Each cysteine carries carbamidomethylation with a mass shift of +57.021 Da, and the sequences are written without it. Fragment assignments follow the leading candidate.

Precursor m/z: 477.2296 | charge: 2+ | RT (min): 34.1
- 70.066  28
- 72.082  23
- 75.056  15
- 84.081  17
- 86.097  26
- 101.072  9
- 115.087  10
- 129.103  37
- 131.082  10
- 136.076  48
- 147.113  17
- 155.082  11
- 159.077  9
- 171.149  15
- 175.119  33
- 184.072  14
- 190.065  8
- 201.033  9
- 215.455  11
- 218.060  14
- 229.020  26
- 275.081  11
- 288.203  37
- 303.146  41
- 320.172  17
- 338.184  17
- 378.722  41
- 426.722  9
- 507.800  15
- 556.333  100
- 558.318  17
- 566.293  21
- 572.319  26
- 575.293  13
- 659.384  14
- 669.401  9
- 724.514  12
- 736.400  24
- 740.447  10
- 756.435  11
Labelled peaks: 175.119 -> y1+, 338.184 -> y2+, 566.293 -> y4+, 736.400 -> y6+, 218.060 -> b2+, 275.081 -> b3+, 320.172 -> y2-H2O+, 190.065 -> a2+, 72.082 -> imm V, 86.097 -> imm L/I, 136.076 -> imm Y
Leading candidate: GCGIVEYR
Assignment confidence: 99%
Other contenders: none in contention
Modifications: only the fixed ones; Chemical formula: C40H64N12O13S; Calculated mass: 952.4437 Da; Mass error: +1.0 ppm; Explained intensity: 29%; Bonds covered: 5 of 7; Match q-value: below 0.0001; Source protein: RRM domain-containing protein (Esi_0174_0047, D8LGN3); Location: 90-97

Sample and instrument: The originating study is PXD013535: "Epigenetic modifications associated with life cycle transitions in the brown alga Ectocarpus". Sample origin: Ectocarpus siliculosus. Experimental condition: strain: Ec32; material: histones from isolated nuclei; extract: acid-extracted histones, SDS-PAGE gel band, protease digest. Proteins were subjected to digestion with trypsin. The instrument was Q Exactive HF-X, and the fragmentation method was HCD.